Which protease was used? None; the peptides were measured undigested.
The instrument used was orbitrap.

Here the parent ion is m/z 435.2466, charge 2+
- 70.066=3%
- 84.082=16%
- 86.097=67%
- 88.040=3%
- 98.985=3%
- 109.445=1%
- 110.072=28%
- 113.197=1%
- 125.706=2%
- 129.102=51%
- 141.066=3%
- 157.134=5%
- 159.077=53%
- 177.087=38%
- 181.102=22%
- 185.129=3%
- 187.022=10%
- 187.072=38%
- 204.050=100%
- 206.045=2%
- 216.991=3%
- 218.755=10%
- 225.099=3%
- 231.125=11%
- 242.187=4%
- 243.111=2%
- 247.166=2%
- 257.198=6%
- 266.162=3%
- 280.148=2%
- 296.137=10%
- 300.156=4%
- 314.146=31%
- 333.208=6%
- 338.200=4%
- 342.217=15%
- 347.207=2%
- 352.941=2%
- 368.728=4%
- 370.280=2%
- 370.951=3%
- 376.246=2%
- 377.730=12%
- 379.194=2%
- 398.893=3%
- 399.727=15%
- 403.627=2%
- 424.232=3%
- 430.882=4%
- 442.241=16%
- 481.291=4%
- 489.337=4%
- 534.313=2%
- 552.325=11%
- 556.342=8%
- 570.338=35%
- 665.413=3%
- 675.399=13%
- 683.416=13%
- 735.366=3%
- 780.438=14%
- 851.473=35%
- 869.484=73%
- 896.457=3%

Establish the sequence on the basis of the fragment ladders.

Given a precursor m/z of 435.2466 and a charge of 2+, the neutral mass equals 868.479 Da.

y series, read from the C-terminus, beginning at water plus a proton (19.018):
y2 177.087: +158.069 = a gap (could be A + S, or G + T, in either order)
y3 314.146: +137.059 = H
y4 442.241: +128.095 = K
y5 570.338: +128.097 = K
y6 683.416: +113.078 = L/I
Beyond the last y ion, up to the whole peptide (MH+): 186.07 = a gap (could be W, or A + D, or E + G, in either order)

Start at 1.007 (a proton) and follow the b series from the N-terminus:
b? 187.072: +186.065 = a gap (could be W, or A + D, or E + G, in either order)
b? 300.156: +113.084 = L/I
b? 556.342: +256.186 = maybe K + K
b? 780.438: +224.096 = a gap (could be H + S, in either order)
(MH+ - H2O) less the final b ion: 71.04 = A

Between the cleavages of b 780.438 and y 177.087, by the precursor mass: 87.03 = S

Result: [gap 186.065]LKKHSA, incomplete where a mass is shown. L is written for L/I.

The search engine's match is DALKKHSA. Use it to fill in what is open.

The gap of 186.065 is DA, calculated 186.064.
Whole peptide: calculated 868.477 Da, measured 868.479.

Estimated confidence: confident, 99%
Interpreted peaks:
84.082 → Imm-K-NH3
86.097 → Imm-L/I
88.040 → a(1)
110.072 → Imm-H
157.134 → internal AL-CO
159.077 → a(2)
177.087 → y(2)
185.129 → internal AL
187.072 → b(2)
225.099 → internal HS
242.187 → internal LK
257.198 → internal KK
266.162 → internal KH
296.137 → y(3)-H2O
300.156 → b(3)
314.146 → y(3)
333.208 → y(6)-H2O++
338.200 → b(6)-H2O++
342.217 → y(6)++
347.207 → b(6)++
368.728 → y(7)-H2O++
370.280 → internal LKK
377.730 → y(7)++
424.232 → y(4)-H2O
442.241 → y(4)
481.291 → internal KKHS
552.325 → y(5)-H2O
556.342 → b(5)
570.338 → y(5)
665.413 → y(6)-H2O
675.399 → b(6)-H2O
683.416 → y(6)
780.438 → b(7)
869.484 → prec